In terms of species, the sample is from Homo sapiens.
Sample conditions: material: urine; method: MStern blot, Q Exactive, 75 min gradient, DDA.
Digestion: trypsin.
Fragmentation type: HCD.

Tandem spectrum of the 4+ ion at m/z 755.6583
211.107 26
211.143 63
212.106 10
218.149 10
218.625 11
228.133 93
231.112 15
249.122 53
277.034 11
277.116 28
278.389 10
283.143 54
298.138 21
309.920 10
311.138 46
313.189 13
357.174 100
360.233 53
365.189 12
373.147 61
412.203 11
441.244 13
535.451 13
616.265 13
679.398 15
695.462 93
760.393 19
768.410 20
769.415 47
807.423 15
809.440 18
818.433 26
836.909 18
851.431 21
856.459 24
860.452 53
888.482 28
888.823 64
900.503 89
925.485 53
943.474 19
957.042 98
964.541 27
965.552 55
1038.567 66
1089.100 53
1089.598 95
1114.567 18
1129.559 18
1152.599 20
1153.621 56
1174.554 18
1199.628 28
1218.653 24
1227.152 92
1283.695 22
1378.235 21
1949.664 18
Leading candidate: NLEPLFETYLSVLRKQLDTLGNDKGR
Certainty: 90%
Modifications: none; Chemical formula: C134H219N37O42; Monoisotopic mass: 3018.6138 Da; Error: -3.2 ppm
Peak identities: 357.174 b3 | 957.042 y17²⁺ | 1089.598 y19²⁺ M+1 | 228.133 b2 | 1227.152 y21²⁺ | 900.503 y16²⁺ | 1038.567 y18²⁺ | 888.823 y23³⁺ M+1 | 211.143 int. PL | 1153.621 y20²⁺ | 249.122 int. FE-CO | 860.452 y8 | 360.233 y3 | 1089.100 y19²⁺ | 769.415 y20³⁺ | 277.116 int. FE | 888.482 y23³⁺ | 211.107 b2-NH3 | 818.433 y21³⁺ | 1283.695 y22²⁺